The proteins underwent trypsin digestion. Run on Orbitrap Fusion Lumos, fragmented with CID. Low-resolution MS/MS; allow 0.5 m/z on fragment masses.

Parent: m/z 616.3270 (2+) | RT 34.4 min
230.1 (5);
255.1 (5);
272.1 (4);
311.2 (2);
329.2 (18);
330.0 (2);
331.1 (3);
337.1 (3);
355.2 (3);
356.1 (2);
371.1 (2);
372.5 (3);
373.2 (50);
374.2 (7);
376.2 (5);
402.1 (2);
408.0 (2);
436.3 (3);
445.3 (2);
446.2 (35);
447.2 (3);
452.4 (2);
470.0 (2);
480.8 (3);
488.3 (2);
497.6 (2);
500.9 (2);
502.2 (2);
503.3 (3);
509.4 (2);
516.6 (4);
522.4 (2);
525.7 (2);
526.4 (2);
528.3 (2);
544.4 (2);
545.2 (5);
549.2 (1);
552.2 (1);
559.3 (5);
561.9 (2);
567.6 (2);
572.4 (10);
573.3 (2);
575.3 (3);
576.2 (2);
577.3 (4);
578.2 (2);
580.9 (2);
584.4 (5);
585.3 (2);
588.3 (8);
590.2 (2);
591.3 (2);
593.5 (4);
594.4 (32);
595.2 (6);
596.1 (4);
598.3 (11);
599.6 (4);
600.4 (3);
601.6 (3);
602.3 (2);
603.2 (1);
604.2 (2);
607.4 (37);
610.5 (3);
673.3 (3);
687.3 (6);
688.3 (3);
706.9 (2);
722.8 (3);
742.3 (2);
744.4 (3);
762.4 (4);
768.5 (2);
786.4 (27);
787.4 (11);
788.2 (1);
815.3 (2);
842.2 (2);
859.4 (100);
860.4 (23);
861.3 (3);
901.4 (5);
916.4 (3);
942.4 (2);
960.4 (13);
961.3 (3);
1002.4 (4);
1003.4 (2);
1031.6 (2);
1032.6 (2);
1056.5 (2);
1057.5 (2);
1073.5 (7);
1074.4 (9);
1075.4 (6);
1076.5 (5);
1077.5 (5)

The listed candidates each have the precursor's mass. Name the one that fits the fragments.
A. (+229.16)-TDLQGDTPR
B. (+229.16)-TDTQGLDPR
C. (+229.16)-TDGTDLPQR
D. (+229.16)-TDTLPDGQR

Chosen: A ((+229.16)-TDLQGDTPR).

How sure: secure
Annotation: 272.1 (y2), 373.2 (y3), 545.2 (y5), 673.3 (y6), 786.4 (y7), 901.4 (y8), 331.1 (b1), 446.2 (b2), 559.3 (b3), 687.3 (b4), 744.4 (b5), 859.4 (b6), 960.4 (b7), 1057.5 (b8), 255.1 (y2-17), 355.2 (y3-18), 607.4 (precursor-18^2), 374.2 (y3+i), 447.2 (b2+i), 688.3 (b4+i), 787.4 (y7+i), 860.4 (b6+i), 961.3 (b7+i)